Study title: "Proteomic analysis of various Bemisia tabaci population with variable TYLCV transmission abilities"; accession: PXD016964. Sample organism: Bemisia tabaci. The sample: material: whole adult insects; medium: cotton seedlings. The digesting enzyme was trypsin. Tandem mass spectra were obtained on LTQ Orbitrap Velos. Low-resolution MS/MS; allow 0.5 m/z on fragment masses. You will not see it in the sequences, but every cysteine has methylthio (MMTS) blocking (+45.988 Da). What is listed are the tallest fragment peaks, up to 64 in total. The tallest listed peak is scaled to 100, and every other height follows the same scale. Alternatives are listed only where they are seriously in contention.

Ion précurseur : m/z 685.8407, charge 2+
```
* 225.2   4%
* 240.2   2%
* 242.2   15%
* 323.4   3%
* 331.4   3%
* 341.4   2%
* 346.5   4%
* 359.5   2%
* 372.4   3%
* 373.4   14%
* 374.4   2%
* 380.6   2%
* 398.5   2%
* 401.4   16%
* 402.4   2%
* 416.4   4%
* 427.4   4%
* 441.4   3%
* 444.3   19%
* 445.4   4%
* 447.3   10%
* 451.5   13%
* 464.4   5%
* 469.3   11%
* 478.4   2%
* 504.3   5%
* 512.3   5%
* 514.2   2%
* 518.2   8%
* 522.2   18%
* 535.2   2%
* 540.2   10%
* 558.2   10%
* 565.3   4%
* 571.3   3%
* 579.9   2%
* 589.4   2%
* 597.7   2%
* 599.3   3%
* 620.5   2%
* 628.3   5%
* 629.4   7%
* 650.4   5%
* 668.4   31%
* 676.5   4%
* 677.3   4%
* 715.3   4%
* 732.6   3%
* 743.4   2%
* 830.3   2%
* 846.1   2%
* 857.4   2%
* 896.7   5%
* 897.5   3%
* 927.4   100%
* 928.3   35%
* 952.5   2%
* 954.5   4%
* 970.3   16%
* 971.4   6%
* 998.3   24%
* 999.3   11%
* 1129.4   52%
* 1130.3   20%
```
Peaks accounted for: y3 +PER 401.4, y4 +L 514.2, y5 +G 571.3, y9 927.4, y9^2 464.4, y10 +A 998.3, y11 +M 1129.4, y11^2 565.3, y12^2 +Q 629.4, b2 +IQ 242.2, b3 +M 373.4, b4 +A 444.3, b7 +PDS 743.4, b9 +GG 857.4, b10 +L 970.3, b2-17 225.2, b4-17 427.4, b10-18 952.5, b3 isotope 374.4, y3 isotope 402.4, b4 isotope 445.4, y9 isotope 928.3, b10 isotope 971.4, y10 isotope 999.3, y11 isotope 1130.3
Interpretation: IQMAPDSGGLPER
Probability: 0.99
Elemental formula: C57H95N17O20S
Precursor mass error: +0.6 ppm
Bonds covered: 8 of 12
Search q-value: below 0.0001
Precursor neutral mass: 1369.667 Da
Stretches of unproven order: P5-S7, P11-R13